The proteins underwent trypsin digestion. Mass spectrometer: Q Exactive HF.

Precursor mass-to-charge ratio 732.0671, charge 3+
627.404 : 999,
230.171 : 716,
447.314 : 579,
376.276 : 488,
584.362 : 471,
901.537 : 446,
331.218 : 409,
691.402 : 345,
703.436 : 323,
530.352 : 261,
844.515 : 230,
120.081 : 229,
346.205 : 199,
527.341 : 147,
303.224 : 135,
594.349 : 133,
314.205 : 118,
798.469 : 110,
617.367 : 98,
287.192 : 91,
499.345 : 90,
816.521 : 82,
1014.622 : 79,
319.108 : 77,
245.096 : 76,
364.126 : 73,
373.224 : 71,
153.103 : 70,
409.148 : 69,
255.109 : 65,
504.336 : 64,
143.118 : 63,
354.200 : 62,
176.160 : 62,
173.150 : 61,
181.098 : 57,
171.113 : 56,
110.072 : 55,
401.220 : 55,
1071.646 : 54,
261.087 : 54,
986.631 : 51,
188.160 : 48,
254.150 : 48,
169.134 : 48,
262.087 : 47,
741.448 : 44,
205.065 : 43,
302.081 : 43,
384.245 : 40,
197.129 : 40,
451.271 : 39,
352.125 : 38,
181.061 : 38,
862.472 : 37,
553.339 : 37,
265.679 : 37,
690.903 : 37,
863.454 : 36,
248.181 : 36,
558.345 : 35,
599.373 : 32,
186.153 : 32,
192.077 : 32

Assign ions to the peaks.
376.276  y(1)
447.314  y(2)
594.349  y(3)
691.402  y(4)
346.205  y(4)²⁺
862.472  y(6)
331.218  b(1)
527.341  b(3)
584.362  b(4)
844.515  b(6)
901.537  b(7)
1014.622  b(8)
1071.646  b(9)
530.352  y(3)-CH4SO
627.404  y(4)-CH4SO
314.205  y(4)-CH4SO²⁺
741.448  y(5)-CH4SO
798.469  y(6)-CH4SO
303.224  a(1)
499.345  a(3)
816.521  a(6)
986.631  a(8)
143.118  IG-CO internal
169.134  PV-CO internal
171.113  IG internal
197.129  PV internal
205.065  M[Oxidation]G internal
245.096  PM[Oxidation] internal
254.150  PVG internal
262.087  NM[Oxidation] internal
319.108  GNM[Oxidation] internal
401.220  PVGF internal
120.081  immonium F
230.171  intact tag

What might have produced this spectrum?
[TMT6plex]-TPVGFIGLGNM[Oxidation]GNPM[Oxidation]AK[TMT6plex] (prob. 0.99)

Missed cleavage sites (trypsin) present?
Zero missed sites.

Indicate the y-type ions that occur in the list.
y1, y2, y3, y4 and y6.

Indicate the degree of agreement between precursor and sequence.
Compared with the calculated m/z (732.0637), the error amounts to +4.7 ppm.